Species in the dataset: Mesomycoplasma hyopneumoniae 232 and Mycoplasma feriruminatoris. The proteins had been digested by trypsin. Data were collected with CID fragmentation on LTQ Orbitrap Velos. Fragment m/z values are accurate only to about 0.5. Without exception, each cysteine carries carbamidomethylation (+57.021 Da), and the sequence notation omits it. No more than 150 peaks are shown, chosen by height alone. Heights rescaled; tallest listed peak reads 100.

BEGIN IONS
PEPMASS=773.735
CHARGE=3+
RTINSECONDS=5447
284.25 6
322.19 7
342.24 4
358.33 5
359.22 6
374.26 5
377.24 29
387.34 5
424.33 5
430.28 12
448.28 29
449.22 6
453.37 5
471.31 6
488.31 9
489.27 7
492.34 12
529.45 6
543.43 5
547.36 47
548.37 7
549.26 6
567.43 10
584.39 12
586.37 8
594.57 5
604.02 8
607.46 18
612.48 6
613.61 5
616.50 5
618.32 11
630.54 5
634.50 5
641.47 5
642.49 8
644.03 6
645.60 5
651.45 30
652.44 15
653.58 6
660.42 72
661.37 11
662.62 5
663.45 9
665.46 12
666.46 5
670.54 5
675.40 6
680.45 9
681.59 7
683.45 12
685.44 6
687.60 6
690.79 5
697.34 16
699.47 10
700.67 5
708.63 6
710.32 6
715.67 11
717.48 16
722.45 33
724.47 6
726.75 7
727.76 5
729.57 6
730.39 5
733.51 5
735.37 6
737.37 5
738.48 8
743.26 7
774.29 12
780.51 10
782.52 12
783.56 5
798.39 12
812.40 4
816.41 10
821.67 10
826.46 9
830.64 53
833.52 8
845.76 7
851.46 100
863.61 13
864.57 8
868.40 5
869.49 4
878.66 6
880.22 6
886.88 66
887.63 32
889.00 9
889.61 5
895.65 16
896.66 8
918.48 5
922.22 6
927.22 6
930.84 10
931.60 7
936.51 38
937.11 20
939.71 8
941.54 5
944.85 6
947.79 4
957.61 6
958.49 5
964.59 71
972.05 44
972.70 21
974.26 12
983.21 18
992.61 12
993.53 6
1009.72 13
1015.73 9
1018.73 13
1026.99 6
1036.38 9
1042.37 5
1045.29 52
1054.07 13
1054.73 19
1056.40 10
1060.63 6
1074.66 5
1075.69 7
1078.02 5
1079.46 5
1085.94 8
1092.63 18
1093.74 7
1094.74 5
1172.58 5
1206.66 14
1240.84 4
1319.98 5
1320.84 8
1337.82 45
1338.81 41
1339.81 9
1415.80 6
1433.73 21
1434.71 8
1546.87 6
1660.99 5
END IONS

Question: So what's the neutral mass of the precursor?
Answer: 2318.183 Da, calculated as (m/z − 1.00728) × 3.

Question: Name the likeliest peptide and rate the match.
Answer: VIAASTSSVDEDEEIIIVATEK
Assignment confidence: confident, 99%
Competing matches: -

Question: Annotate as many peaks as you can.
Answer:
284.25,b3
377.24,y3
424.33,b5-H2O
430.28,y4-H2O
448.28,y4
449.22,y4 13C
543.43,b6
547.36,y5
548.37,y5 13C
642.49,y6-H2O
660.42,y6
661.37,y6 13C
699.47,b8-H2O
700.67,b8-H2O 13C
717.48,b8 or b14^2
798.39,b9-H2O
816.41,b9
821.67,b16-H2O^2
830.64,b16^2
886.88,b17^2
889.00,y16^2
936.51,b18^2
939.71,y17^2
972.05,b19^2
974.26,y18-H2O^2
983.21,y18^2
1009.72,y19-H2O^2
1015.73,y9
1018.73,y19^2
1045.29,y20-H2O^2
1054.07,y20^2
1060.63,b11
1433.73,b14
1434.71,b14 13C
1546.87,b15

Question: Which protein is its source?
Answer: Uncharacterized protein (mhp487, Q600G8, Mesomycoplasma hyopneumoniae), residues 821 to 842.